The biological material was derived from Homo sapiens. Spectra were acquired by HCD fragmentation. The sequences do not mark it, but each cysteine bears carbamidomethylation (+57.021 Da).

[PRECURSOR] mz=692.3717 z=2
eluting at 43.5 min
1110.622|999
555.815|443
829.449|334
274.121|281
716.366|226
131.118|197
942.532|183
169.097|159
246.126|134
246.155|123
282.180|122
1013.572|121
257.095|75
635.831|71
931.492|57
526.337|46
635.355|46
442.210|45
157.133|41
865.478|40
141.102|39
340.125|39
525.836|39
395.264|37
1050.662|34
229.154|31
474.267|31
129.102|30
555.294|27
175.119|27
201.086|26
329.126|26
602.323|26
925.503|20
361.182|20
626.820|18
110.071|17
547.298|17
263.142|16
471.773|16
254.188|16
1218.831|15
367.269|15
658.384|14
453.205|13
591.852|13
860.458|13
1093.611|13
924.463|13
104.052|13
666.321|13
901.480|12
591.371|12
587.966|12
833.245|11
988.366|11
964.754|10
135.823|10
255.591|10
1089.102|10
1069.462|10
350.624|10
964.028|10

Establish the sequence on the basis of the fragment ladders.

The precursor sits at m/z 692.3717 with charge 2+, so the neutral mass is 1382.729 Da.

The y ladder begins at 19.018 (water plus a proton) and is read from the C-terminus:
y1 175.119: +156.101 = R
y2 246.155: +71.036 = A
y3 361.182: +115.027 = D
y4 474.267: +113.085 = L/I
y5 602.323: +128.056 = Q
y6 716.366: +114.043 = N
y7 829.449: +113.083 = L/I
y8 942.532: +113.083 = L/I
y9 1013.572: +71.040 = A
y10 1110.622: +97.050 = P
From the final y ion to the full peptide (MH+): 273.11 = a mass that would fit C(+57.02) + L/I, or S + W

b series read N-terminus first; origin at a proton (1.007):
b2 274.121: +273.114 = a mass that would fit C(+57.02) + L/I, or S + W
b4 442.210: +168.089 = a mass that would fit A + P
b5 555.294: +113.084 = L/I

Partial sequence: [gap 273.114]PALLNQLDAR. L = Leu or Ile.

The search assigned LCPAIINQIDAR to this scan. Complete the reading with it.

Gap 273.114 -> LC[+57.0215] (273.115)
Total: 1382.734 Da calculated, 1382.729 Da from the precursor.

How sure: 99%
Peak annotations:
* 141.102 = PA-28 internal
* 169.097 = PA internal
* 175.119 = y1
* 246.126 = a2
* 246.155 = y2
* 274.121 = b2
* 282.180 = PAI internal
* 329.126 = CPA internal
* 361.182 = y3
* 395.264 = PAII internal
* 442.210 = b4
* 471.773 = y8^2
* 474.267 = y4
* 547.298 = y10-17^2
* 555.294 = b5
* 555.815 = y10^2
* 602.323 = y5
* 626.820 = y11-18^2
* 635.831 = y11^2
* 716.366 = y6
* 829.449 = y7
* 925.503 = y8-17
* 942.532 = y8
* 1013.572 = y9
* 1110.622 = y10